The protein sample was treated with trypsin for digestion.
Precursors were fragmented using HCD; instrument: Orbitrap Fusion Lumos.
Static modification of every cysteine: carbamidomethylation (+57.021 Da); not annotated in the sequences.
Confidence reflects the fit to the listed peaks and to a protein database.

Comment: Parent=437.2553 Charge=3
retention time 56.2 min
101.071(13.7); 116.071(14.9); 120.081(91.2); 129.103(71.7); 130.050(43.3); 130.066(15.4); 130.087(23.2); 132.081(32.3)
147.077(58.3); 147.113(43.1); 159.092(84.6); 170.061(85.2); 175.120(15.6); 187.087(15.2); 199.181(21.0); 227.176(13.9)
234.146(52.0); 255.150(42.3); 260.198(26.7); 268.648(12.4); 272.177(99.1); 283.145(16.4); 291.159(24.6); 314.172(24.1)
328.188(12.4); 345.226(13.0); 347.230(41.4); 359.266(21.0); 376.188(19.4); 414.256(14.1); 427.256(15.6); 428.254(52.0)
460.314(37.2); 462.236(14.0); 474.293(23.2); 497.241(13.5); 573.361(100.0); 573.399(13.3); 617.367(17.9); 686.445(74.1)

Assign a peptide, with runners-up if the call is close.
GKEFFQIILSK, near certain, 99%

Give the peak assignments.
101.071: imm Q, 120.081: imm F, 129.103: y1-H2O, 130.087: y1-NH3, 147.113: y1, 234.146: y2, 347.230: y3, 460.314: y4, 462.236: b4, 573.399: y5
Apparently also in the isolation window: WIVDVLK, 2+, precursor 436.77. Ions: 260.198: y2, 359.266: y3, 474.293: y4, 573.361: y5, 686.445: y6